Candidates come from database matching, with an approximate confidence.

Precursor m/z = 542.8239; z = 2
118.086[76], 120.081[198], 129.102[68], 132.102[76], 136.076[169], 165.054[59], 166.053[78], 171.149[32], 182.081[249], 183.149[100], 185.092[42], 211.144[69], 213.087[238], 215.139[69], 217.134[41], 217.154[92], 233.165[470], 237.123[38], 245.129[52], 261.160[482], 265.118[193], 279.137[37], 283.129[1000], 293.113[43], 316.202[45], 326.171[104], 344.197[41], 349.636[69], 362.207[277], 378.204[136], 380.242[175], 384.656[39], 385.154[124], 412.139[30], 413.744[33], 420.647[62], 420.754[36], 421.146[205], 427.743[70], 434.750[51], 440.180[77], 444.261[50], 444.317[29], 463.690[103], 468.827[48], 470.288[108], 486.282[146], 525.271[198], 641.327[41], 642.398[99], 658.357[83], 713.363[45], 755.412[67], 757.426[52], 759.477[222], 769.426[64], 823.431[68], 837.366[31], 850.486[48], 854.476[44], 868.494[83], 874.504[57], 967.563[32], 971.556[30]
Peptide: LPDPFAKVVV
How sure: 99%
Elemental formula: C53H85N11O13 | Precursor error: +0.4 ppm | Matched intensity: 24% | Backbone bonds with an ion: 7 of 9 | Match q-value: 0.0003 | Protein: E3 ubiquitin-protein ligase SMURF2 (SMURF2, Q9HAU4) | Location: 32-41 | Measured neutral mass: 1083.633 Da
Ions assigned:
118.086[76] <y1>, 120.081[198] <imm. F>, 129.102[68] <n/a>, 132.102[76] <n/a>, 136.076[169] <n/a>, 165.054[59] <n/a>, 166.053[78] <n/a>, 171.149[32] <n/a>, 182.081[249] <n/a>, 183.149[100] <a2>, 185.092[42] <n/a>, 211.144[69] <b2>, 213.087[238] <n/a>, 215.139[69] <n/a>, 217.134[41] <n/a>, 217.154[92] <y2>, 233.165[470] <n/a>, 237.123[38] <n/a>, 245.129[52] <n/a>, 261.160[482] <n/a>, 265.118[193] <n/a>, 279.137[37] <n/a>, 283.129[1000] <n/a>, 293.113[43] <n/a>, 316.202[45] <n/a>, 326.171[104] <b3>, 344.197[41] <n/a>, 349.636[69] <n/a>, 362.207[277] <n/a>, 378.204[136] <n/a>, 380.242[175] <y7²⁺>, 384.656[39] <n/a>, 385.154[124] <n/a>, 412.139[30] <n/a>, 413.744[33] <n/a>, 420.647[62] <n/a>, 420.754[36] <n/a>, 421.146[205] <n/a>, 427.743[70] <n/a>, 434.750[51] <b8²⁺>, 440.180[77] <n/a>, 444.261[50] <internal PFAK>, 444.317[29] <y4>, 463.690[103] <n/a>, 468.827[48] <n/a>, 470.288[108] <n/a>, 486.282[146] <y9²⁺>, 525.271[198] <n/a>, 641.327[41] <b6>, 642.398[99] <internal PFAKVV>, 658.357[83] <n/a>, 713.363[45] <n/a>, 755.412[67] <n/a>, 757.426[52] <n/a>, 759.477[222] <y7>, 769.426[64] <b7>, 823.431[68] <n/a>, 837.366[31] <n/a>, 850.486[48] <b8-H2O>, 854.476[44] <n/a>, 868.494[83] <b8>, 874.504[57] <y8>, 967.563[32] <b9>, 971.556[30] <y9>

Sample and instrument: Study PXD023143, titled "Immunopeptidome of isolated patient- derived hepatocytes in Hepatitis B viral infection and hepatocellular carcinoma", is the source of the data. The sample under study is from Homo sapiens. The sample: extract: HLA-I bound peptides (immunoprecipitation). Keep in mind that nobody digested this sample with a protease before measuring it. Fragmentation was carried out by HCD, with Orbitrap Fusion Lumos as the instrument.